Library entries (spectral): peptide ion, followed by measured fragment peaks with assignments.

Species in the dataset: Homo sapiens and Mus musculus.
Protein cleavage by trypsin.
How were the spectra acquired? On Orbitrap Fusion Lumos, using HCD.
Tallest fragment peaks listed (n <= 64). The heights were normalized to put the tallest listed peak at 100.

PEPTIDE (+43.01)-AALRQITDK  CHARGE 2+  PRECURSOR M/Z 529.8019
<peaks>
	147.113:31 = y1
	178.272:3
	178.282:10
	186.087:8 = b2
	199.180:11
	212.041:4
	226.119:5
	244.129:5 = y2-H2O
	262.140:31 = y2
	299.172:3 = b3
	363.188:22 = y3
	399.236:5 = b7(2+)
	437.262:5 = y7(2+)
	455.272:6 = b4
	472.779:22 = y8(2+)
	476.272:3 = y4
	493.772:8
	499.294:6
	499.785:4
	501.250:5
	507.788:7
	508.299:100
	518.958:8
	519.293:6
	520.796:20 = precursor-H2O(2+)
	521.288:40 = precursor-NH3(2+)
	546.783:5
	561.312:16
	568.285:6
	583.331:16 = b5
	587.988:10
	588.324:8
	593.967:3
	604.331:4 = y5
	611.304:4
	625.011:6
	625.345:6
	630.687:40
	631.021:42
	652.377:15
	653.410:4
	668.378:7
	668.423:8 = a6
	668.716:14
	696.415:30 = b6
	743.404:6 = y6-NH3
	750.390:3
	753.437:5
	754.454:4
	760.431:9 = y6
	769.469:5 = a7
	779.452:5 = b7-H2O
	784.380:4
	797.463:29 = b7
	798.451:7
	869.483:12
	873.514:8 = y7
	881.428:4
	895.461:5 = b8-NH3
	912.489:67 = b8
	927.524:4 = y8-NH3
	929.516:4
	930.500:13
	944.552:8 = y8
</peaks>
Assignment confidence: probable, 85%